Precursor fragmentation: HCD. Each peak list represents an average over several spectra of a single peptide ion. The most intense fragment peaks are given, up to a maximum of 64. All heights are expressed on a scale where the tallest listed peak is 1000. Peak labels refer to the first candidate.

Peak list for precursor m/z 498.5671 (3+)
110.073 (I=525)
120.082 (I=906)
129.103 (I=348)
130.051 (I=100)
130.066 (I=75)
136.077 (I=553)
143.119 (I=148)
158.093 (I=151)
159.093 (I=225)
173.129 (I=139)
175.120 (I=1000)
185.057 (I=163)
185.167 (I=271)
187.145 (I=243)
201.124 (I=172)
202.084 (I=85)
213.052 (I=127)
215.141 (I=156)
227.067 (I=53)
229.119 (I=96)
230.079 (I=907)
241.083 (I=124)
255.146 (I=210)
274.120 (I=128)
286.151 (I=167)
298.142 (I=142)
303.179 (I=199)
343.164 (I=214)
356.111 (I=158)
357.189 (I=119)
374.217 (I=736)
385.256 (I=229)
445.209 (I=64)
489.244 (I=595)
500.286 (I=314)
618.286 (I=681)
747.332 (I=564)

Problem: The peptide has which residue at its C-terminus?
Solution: R, that is, arginine.

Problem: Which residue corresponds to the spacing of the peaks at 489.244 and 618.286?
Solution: It works out to 129.042, which fits glutamate (E) (residue mass 129.043).

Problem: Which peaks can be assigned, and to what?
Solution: [(175.120, "y1"), (303.179, "y2"), (374.217, "y3"), (489.244, "y4"), (618.286, "y5"), (747.332, "y6"), (230.079, "b2"), (343.164, "b3"), (158.093, "y1-17"), (286.151, "y2-17"), (357.189, "y3-17"), (213.052, "b2-17"), (202.084, "a2"), (173.129, "int SI-28"), (201.124, "int SI"), (120.082, "F immonium")]

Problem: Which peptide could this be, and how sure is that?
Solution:
- DNIFGSIEEDAQR: 0.99